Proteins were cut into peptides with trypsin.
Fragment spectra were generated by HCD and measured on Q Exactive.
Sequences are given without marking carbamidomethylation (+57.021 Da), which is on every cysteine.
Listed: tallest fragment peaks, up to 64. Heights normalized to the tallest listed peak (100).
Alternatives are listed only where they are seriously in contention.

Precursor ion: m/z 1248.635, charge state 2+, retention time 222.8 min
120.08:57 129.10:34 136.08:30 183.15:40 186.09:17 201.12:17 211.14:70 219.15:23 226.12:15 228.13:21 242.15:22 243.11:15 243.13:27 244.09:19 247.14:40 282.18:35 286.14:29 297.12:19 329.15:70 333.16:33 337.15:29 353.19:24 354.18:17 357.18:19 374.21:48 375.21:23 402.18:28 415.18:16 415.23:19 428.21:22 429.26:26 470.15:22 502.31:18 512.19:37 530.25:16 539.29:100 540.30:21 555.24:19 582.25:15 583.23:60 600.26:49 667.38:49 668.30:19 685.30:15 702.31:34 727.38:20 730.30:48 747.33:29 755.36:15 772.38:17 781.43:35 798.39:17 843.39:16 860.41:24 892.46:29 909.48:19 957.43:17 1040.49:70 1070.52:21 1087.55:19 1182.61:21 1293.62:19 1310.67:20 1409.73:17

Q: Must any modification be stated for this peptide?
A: Modifications to report: none.

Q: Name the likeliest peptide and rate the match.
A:
1) GDLENAFLNLVQCIQNKPLYF 99%

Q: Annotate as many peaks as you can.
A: 539.29 is y4; 329.15 is y2; 211.14 is internal PL; 583.23 is b6-NH3; 120.08 is imm F; 600.26 is b6; 667.38 is y5; 730.30 is b7-NH3; 374.21 is internal PLY; 183.15 is internal PL-CO; 512.19 is b5-NH3; 781.43 is y6; 333.16 is internal NAF; 136.08 is imm Y; 747.33 is b7; 892.46 is y7-NH3; 286.14 is b3; 402.18 is internal QCI; 243.13 is internal LE; 860.41 is b8; 375.21 is internal FLN; 428.21 is internal LENA; 242.15 is internal IQ; 228.13 is internal LN; 1070.52 is b10-NH3; 1182.61 is y9; 1310.67 is y10; 909.48 is y7; 244.09 is internal EN; 1293.62 is y10-NH3; 1087.55 is b10; 357.18 is internal LEN; 186.09 is internal NA; 1409.73 is y11; 957.43 is b9-NH3; 415.18 is b4; 843.39 is b8-NH3; 243.11 is internal QN; 582.25 is b6-H2O

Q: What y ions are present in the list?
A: y2, y4, y5, y6, y7, y9, y10 and y11.

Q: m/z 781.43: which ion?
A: m/z 781.43 represents y6, namely the last 6 residues (NKPLYF), charge 1+.

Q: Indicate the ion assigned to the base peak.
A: The ion at m/z 539.29 is y4, corresponding to the last 4 residues (PLYF), charge 1+.